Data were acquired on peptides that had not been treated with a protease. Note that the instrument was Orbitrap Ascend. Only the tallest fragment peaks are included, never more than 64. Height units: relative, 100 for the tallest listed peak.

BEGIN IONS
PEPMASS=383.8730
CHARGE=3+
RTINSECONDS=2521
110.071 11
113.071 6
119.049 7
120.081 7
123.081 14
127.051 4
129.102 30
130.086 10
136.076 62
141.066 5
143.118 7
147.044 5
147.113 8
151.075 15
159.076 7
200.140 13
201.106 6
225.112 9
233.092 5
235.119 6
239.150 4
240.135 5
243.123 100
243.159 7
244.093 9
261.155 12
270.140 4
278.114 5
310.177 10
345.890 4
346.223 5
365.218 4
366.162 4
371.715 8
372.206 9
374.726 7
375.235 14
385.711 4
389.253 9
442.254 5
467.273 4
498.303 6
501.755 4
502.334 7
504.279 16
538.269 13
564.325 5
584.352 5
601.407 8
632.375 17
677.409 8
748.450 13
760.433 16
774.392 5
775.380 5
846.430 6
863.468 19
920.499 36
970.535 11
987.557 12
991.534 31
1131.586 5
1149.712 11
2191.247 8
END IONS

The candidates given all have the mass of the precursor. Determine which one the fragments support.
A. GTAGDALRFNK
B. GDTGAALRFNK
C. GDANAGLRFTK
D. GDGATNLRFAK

A (GTAGDALRFNK). Compare the matched b and y ions: 10 for A, 6 for B, 2 for C and 4 for D.

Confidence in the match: 99%
Peaks accounted for:
y1	147.113
y2	261.155
y4	564.325
y5	677.409
y6	748.450
y6^2	374.726
y7	863.468
y8	920.499
y9	991.534
b2	159.076
y1-H2O	129.102
y1-NH3	130.086
b2-H2O	141.066
int(AGD)	244.093
imm. F	120.081